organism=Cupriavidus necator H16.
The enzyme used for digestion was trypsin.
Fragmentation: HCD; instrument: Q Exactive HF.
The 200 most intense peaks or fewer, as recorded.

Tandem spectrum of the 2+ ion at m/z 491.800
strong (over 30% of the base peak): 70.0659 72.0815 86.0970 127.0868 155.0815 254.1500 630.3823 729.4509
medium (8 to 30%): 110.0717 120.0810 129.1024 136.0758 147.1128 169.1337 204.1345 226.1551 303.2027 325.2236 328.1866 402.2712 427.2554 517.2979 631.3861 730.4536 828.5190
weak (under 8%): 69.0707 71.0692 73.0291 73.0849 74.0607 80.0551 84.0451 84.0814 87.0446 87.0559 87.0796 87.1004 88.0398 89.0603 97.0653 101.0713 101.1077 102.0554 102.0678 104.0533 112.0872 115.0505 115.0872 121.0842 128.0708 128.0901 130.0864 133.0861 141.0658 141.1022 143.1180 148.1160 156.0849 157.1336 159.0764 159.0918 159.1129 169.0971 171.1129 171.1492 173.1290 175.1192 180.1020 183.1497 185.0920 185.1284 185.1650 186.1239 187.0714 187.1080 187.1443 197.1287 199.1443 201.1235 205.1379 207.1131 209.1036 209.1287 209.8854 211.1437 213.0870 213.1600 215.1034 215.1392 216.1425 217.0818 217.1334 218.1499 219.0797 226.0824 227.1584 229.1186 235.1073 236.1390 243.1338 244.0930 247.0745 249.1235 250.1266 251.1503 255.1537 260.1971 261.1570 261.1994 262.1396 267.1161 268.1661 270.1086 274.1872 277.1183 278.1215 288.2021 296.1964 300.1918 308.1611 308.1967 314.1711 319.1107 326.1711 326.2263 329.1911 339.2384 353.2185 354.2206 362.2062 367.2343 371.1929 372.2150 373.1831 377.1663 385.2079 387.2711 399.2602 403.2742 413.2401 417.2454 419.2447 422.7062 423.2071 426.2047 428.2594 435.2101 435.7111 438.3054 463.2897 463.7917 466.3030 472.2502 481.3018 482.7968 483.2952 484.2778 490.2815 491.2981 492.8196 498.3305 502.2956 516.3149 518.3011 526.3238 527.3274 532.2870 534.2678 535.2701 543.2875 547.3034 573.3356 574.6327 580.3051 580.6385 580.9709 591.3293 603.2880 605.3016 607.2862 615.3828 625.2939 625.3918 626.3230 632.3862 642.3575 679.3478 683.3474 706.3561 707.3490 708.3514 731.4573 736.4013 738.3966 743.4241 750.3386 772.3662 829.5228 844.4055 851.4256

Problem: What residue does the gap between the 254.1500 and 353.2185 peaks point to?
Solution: Between the peaks lies a gap of 99.0685, matching valine (V), for which the residue mass is 99.0684.

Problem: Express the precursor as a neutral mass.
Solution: 981.585 Da. Working: subtract the proton mass 1.00728 from the m/z, then multiply by 2.

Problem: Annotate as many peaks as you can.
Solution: [(147.1128, "y1 +K"), (204.1345, "y2 +G"), (303.2027, "y3 +V"), (402.2712, "y4 +V"), (517.2979, "y5 +D"), (630.3823, "y6 +L"), (729.4509, "y7 +V"), (828.5190, "y8 +V"), (463.2897, "y9^2 +P"), (155.0815, "b2 +GP"), (254.1500, "b3 +V"), (353.2185, "b4 +V"), (466.3030, "b5 +L"), (129.1024, "y1-H2O"), (130.0864, "y1-NH3"), (186.1239, "y2-H2O"), (187.1080, "y2-NH3"), (236.1390, "b3-H2O"), (127.0868, "a2"), (226.1551, "a3"), (325.2236, "a4"), (438.3054, "a5"), (482.7968, "parent-H2O^2"), (169.1337, "int. PV-CO"), (171.1492, "int. VV-CO"), (185.1650, "int. VL-CO"), (197.1287, "int. PV"), (199.1443, "int. VV"), (201.1235, "int. LD-CO"), (213.1600, "int. VL"), (215.1034, "int. DV"), (229.1186, "int. LD"), (296.1964, "int. PVV"), (314.1711, "int. DVV"), (328.1866, "int. VLD"), (371.1929, "int. DVVG"), (427.2554, "int. VVLD"), (70.0659, "immonium P"), (72.0815, "immonium V"), (84.0814, "immonium K-NH3"), (86.0970, "immonium L/I"), (88.0398, "immonium D"), (101.1077, "immonium K"), (71.0692, "immonium P M+1"), (73.0849, "immonium V M+1"), (128.0901, "a2 M+1"), (148.1160, "y1 M+1"), (156.0849, "b2 M+1"), (205.1379, "y2 M+1"), (227.1584, "a3 M+1"), (255.1537, "b3 M+1"), (326.2263, "a4 M+1"), (329.1911, "int. VLD M+1"), (354.2206, "b4 M+1"), (403.2742, "y4 M+1"), (428.2594, "int. VVLD M+1"), (463.7917, "y9^2 M+1"), (483.2952, "parent-H2O^2 M+1"), (518.3011, "y5 M+1"), (631.3861, "y6 M+1"), (632.3862, "y6 M+2"), (730.4536, "y7 M+1"), (731.4573, "y7 M+2"), (829.5228, "y8 M+1")]

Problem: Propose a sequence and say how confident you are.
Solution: GPVVLDVVGK, very strong

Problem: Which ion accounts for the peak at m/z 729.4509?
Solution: At m/z 729.4509 the ion is y7, which denotes the last 7 residues (VLDVVGK), charge 1+.

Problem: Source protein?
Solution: Beta-hexosaminidase (nagZ, Q0K8N8), residues 11 to 20.

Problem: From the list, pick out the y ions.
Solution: y1, y2, y3, y4, y5, y6, y7, y8 and y9.